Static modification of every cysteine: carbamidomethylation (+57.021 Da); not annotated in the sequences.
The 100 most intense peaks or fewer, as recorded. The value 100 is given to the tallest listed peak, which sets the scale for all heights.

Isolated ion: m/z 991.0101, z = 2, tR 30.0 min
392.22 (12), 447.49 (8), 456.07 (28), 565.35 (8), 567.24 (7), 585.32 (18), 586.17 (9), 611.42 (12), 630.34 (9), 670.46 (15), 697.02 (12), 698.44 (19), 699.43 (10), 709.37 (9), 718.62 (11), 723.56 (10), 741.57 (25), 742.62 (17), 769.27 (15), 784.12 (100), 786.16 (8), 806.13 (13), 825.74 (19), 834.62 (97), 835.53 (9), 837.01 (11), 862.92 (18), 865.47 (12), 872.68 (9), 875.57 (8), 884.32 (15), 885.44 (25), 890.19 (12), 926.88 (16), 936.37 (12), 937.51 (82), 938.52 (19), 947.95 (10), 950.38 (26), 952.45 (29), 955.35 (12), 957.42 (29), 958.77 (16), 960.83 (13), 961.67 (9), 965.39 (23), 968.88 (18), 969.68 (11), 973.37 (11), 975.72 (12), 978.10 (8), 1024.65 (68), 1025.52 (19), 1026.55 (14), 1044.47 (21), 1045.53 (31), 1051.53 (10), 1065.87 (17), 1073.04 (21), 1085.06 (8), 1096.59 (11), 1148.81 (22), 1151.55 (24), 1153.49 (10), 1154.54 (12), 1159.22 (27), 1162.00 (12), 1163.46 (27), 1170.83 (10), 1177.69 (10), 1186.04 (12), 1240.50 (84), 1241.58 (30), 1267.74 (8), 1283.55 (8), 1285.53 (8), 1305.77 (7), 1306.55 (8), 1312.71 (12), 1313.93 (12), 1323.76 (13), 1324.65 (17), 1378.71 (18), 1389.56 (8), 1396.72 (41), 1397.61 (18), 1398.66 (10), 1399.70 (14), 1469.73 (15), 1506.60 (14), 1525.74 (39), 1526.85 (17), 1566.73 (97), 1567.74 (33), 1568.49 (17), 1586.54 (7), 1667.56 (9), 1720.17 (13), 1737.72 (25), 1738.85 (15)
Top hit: TLVTPASASESPAALEPDPK
Conf.: 99%
Modified residues: none
Bond coverage: 13 of 19
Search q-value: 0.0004
Protein match: Receptor expression-enhancing protein 6 (Reep6, Q5XI60)
Position in protein: 182-201
Species: Rattus norvegicus
Observed mass: 1980.006 Da
Residues whose order the peaks leave open: T1-V3, P12-A13, P17-K20
Fragment matches: 456.07 -> y4, 585.32 -> y5, 698.44 -> y6, 769.27 -> y7, 937.51 -> y9, 1024.65 -> y10, 1153.49 -> y11, 1240.50 -> y12, 1398.66 -> y14, 1469.73 -> y15, 1566.73 -> y16, 784.12 -> y16 2+, 834.62 -> y17 2+, 670.46 -> b7, 957.42 -> b10, 1044.47 -> b11, 1283.55 -> b14, 1396.72 -> b15, 1525.74 -> b16, 567.24 -> y5-H2O, 565.35 -> b6-H2O, 1378.71 -> b15-H2O, 586.17 -> y5 13C, 699.43 -> y6 13C, 938.52 -> y9 13C, 1025.52 -> y10 13C, 1241.58 -> y12 13C, 1397.61 -> b15 13C, 1526.85 -> b16 13C, 1567.74 -> y16 13C

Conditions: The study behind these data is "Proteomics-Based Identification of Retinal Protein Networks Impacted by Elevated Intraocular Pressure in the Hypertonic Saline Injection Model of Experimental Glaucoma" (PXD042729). Taxonomy: Rattus norvegicus. Experimental condition: strain: Brown Norway; material: retina; health: ocular hypertension; treatment: hypertonic saline episcleral vein injection; time: 3 weeks after ocular hypertension. The digesting enzyme was trypsin. Spectrometer: LTQ Orbitrap Velos. The fragment scans are low resolution (about ±0.5 m/z).